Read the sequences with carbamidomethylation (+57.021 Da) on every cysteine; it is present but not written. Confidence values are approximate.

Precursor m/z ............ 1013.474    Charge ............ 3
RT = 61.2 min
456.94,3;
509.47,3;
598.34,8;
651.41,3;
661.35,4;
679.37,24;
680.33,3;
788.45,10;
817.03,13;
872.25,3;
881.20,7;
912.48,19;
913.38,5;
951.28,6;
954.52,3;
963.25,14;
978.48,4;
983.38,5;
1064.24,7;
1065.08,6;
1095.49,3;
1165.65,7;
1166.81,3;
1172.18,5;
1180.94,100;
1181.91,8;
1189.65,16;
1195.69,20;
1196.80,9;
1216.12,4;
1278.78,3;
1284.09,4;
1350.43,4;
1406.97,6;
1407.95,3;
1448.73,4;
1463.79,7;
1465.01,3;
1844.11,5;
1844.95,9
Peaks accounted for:
y10 912.48
y10++ 456.94
y13 1195.69
y13++ 598.34
y17++ 788.45
y18++ 817.03
y19++ 881.20
y20++ 954.52
y21++ 983.38
y23++ 1095.49
y25++ 1180.94
y26++ 1216.12
b8 679.37
b14 1278.78
b15 1406.97
b16 1463.79
b20 1844.11
b23++ 1064.24
b8-H2O 661.35
a8 651.41
b8 isotope 680.33
y10 isotope 913.38
y13 isotope 1196.80
b15 isotope 1407.95
Peptide matches:
1. GLP(+15.99)GPP(+15.99)GAP(+15.99)GPQGFQGPPGEPGEPGGSGPMGPR, 35%
Measured neutral mass: 3037.400 Da

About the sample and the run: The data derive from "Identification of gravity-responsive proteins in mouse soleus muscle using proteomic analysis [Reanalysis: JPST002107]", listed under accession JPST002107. Organism(s): Mus musculus. Soleus muscle proteins, apparently split into soluble and insoluble fractions, tryptic digestion, LC-MS/MS data-dependent acquisition on LTQ Orbitrap Elite; Mascot search against UniProt, 1% FDR; label-free quantification in Progenesis. Conditions of this sample: strain: C57BL/6J; material: soleus muscle; treatment: hypergravity. Peptides were produced with trypsin as the protease. Acquired on LTQ Orbitrap Elite. Expect fragment mass errors of up to 0.5 m/z.